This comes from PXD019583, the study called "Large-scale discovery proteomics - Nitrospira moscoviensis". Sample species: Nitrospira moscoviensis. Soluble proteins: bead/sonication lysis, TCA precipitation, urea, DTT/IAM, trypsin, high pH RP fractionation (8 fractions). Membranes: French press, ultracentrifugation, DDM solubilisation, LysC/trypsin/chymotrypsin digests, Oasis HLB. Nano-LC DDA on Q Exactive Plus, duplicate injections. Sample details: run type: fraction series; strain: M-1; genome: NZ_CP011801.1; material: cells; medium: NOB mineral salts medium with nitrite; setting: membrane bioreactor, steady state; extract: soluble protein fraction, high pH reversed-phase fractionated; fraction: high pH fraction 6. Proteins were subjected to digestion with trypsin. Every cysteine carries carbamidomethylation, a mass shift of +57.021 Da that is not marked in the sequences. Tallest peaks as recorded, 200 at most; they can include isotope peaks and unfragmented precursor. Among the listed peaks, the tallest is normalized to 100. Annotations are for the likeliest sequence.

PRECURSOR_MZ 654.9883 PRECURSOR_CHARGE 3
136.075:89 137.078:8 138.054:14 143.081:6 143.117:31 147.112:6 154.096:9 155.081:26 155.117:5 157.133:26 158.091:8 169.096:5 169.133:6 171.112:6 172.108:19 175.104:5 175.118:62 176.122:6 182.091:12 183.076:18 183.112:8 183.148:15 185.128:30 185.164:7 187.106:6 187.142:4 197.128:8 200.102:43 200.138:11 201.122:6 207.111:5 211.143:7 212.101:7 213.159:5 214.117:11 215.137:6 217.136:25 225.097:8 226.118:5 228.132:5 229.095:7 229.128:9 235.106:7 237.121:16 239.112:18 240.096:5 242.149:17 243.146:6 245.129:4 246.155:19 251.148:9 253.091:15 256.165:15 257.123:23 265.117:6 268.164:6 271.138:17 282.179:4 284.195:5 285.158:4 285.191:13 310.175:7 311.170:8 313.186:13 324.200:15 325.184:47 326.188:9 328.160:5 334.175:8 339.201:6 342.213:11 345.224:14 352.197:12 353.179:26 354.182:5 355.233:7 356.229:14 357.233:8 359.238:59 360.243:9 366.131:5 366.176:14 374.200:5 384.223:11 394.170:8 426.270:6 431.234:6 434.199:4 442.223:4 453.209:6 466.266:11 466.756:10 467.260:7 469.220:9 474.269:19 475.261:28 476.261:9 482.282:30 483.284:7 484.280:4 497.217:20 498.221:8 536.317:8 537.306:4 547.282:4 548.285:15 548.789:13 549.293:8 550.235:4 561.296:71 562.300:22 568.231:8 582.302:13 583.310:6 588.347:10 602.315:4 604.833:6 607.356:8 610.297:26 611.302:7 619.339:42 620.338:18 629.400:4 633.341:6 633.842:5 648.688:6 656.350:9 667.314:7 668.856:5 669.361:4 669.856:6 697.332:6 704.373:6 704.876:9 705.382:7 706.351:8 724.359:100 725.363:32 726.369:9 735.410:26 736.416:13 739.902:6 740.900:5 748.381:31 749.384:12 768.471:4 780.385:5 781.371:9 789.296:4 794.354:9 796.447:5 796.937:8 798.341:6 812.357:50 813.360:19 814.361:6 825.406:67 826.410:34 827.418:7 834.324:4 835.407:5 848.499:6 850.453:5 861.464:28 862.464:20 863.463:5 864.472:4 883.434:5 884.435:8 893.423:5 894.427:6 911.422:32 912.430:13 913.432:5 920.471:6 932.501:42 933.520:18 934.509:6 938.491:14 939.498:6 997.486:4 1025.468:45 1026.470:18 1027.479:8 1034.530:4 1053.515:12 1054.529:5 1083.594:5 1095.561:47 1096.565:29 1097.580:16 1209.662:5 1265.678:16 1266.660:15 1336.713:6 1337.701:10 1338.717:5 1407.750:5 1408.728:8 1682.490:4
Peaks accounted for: imm Y at 136.075; imm Y isotope at 137.078; y_1-NH3 at 158.091; y_1 at 175.118; y_1 isotope at 176.122; a_2 at 217.136; y_2-NH3 at 229.128; b_2 at 245.129; y_2 at 246.155; y_3-NH3 at 342.213; y_3 at 359.238; y_3 isotope at 360.243; internal YSD at 366.131; internal IDH at 366.176; internal DHLS at 453.209; a_4 at 469.220; y_4 at 474.269; b_4 at 497.217; b_4 isotope at 498.221; y_5 at 561.296; y_5 isotope at 562.300; a_5 at 582.302; a_5 isotope at 583.310; b_5 at 610.297; b_5 isotope at 611.302; b_6 at 697.332; y_6-H2O at 706.351; y_6 at 724.359; y_6 isotope at 725.363; y_6 2nd isotope at 726.369; b_7-H2O at 794.354; b_7 at 812.357; b_7 isotope at 813.360; b_7 2nd isotope at 814.361; y_7 at 825.406; y_7 isotope at 826.410; y_7 2nd isotope at 827.418; a_8 at 883.434; b_8-H2O at 893.423; b_8 at 911.422; b_8 isotope at 912.430; b_8 2nd isotope at 913.432; y_8-H2O at 920.471; y_8 at 938.491; y_8 isotope at 939.498; b_9 at 1025.468; b_9 isotope at 1026.470; b_9 2nd isotope at 1027.479; y_9-H2O at 1034.530
Putative peptide: MIDHLSDVNLTYSDLAR (confidence 99%)
Modifications: none; Formula: C84H135N23O29S; Precursor mass error: -4.4 ppm; Explained intensity: 39%; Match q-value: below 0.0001; Precursor neutral mass: 1961.943 Da; Order taken from the database: M1-I2, D3-H4
Looks chimeric with: QAGILAAAGIYALEHHVAR (3+), giving b_2 at 200.102; b_3 at 257.123; y_3 at 345.224; y_4 at 482.282; y_5 at 619.339; y_6 at 748.381; y_7 at 861.464; y_8 at 932.501; y_9 at 1095.561; y_12 at 1336.713; y_13 at 1407.750